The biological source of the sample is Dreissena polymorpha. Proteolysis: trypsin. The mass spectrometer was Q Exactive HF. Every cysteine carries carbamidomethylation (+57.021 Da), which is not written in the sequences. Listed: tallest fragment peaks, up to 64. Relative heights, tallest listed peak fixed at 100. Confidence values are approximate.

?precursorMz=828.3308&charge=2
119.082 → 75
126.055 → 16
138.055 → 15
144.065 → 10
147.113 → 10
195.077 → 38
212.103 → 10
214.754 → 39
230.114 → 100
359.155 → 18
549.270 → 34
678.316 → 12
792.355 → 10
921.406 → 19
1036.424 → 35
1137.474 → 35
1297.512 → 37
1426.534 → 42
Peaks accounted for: 147.11 [y1], 549.27 [y4], 678.32 [y5], 792.36 [y6], 921.41 [y7], 1036.42 [y8], 1137.47 [y9], 1297.51 [y10], 230.11 [b2], 359.16 [b3], 212.10 [b2-H2O]
First choice: TQECTDENECELK
Posterior probability: 99%
Runners-up: -
Modified residues: only the fixed ones
Calculated mass: 1654.6451 Da
Error: +1.2 ppm
Explained intensity: 58%
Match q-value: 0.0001
Taxon: Dreissena polymorpha
Measured neutral mass: 1654.647 Da
Residues whose order the peaks leave open: T1-Q2, C10-L12